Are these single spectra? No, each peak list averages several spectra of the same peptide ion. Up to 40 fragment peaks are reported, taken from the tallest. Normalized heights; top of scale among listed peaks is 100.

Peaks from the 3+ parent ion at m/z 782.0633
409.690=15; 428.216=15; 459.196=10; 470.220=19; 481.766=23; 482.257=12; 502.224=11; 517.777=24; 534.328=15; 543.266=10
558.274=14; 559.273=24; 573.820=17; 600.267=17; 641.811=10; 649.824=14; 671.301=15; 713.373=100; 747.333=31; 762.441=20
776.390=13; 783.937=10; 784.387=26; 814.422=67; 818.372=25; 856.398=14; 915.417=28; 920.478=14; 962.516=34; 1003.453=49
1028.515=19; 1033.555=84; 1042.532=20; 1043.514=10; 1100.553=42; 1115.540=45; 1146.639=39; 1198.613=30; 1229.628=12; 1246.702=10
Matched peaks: 428.22 [y4+]; 671.30 [y6+]; 784.39 [y7+]; 915.42 [y8+]; 1028.52 [y9+]; 1115.54 [y10+]; 558.27 [y10++]; 600.27 [b5+]; 747.33 [b6+]; 818.37 [b7+]; 409.69 [b7++]; 1003.45 [b9+]; 502.22 [b9++]; 1229.63 [b11+]; 920.48 [y17-H2O++]; 649.82 [b12-H2O++]; 776.39 [parent-NH3+++]
Plausible peptides:
1) HYADLFAGQLISLMLQDGHSK	0.99
Bonds covered: 10 of 20
Residues whose order the peaks leave open: H1-L5, G8-Q9, Q16-D17, G18-K21

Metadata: Sample source (organism): Zea mays. MS2 fragmentation method: CID.